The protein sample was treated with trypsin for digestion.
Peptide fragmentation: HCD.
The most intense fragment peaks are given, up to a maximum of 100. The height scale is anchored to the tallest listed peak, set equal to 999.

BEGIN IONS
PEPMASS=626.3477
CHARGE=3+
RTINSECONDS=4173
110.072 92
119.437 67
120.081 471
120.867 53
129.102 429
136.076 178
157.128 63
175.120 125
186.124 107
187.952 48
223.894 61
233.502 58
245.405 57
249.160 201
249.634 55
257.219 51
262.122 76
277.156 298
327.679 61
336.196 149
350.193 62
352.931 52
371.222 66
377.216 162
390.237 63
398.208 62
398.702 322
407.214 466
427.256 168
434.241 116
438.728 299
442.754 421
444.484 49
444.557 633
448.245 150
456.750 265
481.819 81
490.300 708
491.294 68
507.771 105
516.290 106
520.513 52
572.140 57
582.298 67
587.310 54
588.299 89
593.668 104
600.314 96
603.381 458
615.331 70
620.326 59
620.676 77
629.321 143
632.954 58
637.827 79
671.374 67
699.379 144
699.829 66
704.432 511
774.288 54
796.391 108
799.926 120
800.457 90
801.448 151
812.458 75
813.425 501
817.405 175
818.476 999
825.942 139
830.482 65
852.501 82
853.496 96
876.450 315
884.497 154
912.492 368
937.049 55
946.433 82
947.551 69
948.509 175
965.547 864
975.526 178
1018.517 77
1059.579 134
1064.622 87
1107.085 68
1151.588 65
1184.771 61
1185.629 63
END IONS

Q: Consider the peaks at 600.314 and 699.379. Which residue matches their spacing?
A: Measured gap 99.065 versus residue mass 99.068: a match to valine (V).

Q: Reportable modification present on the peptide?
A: Yes, the peptide carries acetylation on the N-terminus.

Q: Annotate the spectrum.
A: 175.120 (y(1) +R), 377.216 (y(3) +TT), 490.300 (y(4) +L), 603.381 (y(5) +I), 704.432 (y(6) +T), 818.476 (y(7) +N), 965.547 (y(8) +F), 1064.622 (y(9) +V), 600.314 (b(5)), 699.379 (b(6) +V), 350.193 (b(6)++), 813.425 (b(7) +N), 407.214 (b(7)++), 912.492 (b(8) +V), 456.750 (b(8)++), 587.310 (b(10)++ +FN), 637.827 (b(11)++ +T), 801.448 (b(14)++ +ILT), 800.457 (y(7)-H2O), 948.509 (y(8)-NH3), 582.298 (b(5)-H2O), 796.391 (b(7)-NH3), 398.208 (b(7)-H2O++), 398.702 (b(7)-NH3++), 629.321 (b(11)-NH3++), 884.497 (a(8)), 620.676 (p-NH3+++), 186.124 (int KG), 120.081 (imm. F)

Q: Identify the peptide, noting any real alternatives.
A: (ac)-RKGTDVNVFNTILTTR [very high]

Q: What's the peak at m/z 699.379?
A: The ion observed at m/z 699.379 is b(6). It represents the first 6 residues (RKGTDV), charge 1+.

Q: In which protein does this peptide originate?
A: Annexin A1 (ANXA1, P04083), residues 213 to 228.

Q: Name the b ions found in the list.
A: b5, b6, b7, b8, b10, b11 and b14.